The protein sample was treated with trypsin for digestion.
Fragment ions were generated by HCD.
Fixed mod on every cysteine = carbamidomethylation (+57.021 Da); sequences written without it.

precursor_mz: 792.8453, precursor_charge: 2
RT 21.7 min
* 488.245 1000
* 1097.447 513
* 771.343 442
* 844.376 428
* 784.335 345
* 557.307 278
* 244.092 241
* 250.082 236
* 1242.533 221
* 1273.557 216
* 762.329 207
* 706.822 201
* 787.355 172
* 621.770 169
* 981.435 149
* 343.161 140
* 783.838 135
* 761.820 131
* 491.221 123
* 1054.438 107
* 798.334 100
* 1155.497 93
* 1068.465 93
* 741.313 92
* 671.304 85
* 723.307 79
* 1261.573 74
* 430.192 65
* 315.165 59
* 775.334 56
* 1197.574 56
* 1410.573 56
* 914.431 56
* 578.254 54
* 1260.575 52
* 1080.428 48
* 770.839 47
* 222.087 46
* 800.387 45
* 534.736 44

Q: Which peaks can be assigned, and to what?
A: 488.245: y4; 787.355: y7 +PSD; 844.376: y8 +G; 981.435: y9 +H; 491.221: y9 2+; 1068.465: y10 +S; 534.736: y10 2+; 1155.497: y11 +S; 578.254: y11 2+; 1242.533: y12 +S; 621.770: y12 2+; 671.304: y13 2+ +V; 706.822: y14 2+ +A; 244.092: b2 +[Carbamyl]-EA; 343.161: b3 +V; 430.192: b4 +S; 741.313: b7 +SSH; 798.334: b8 +G; 1097.447: b11 +PSD; 1410.573: b14 +PTD; 723.307: b7-H2O; 315.165: a3; 783.838: p-H2O 2+; 784.335: p-NH3 2+

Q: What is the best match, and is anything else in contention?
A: [Carbamyl]-EAVSSSHGPSDPTDR
Probability: 0.99
Also possible: none

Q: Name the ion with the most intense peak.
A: You are looking at y4 at m/z 488.245, which corresponds to the last 4 residues (PTDR), charge 1+.

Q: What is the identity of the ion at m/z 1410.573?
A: That peak, m/z 1410.573, is b14: the first 14 residues (EAVSSSHGPSDPTD), charge 1+.

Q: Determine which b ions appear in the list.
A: b2, b3, b4, b7, b8, b11 and b14.

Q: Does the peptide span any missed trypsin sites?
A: There are none.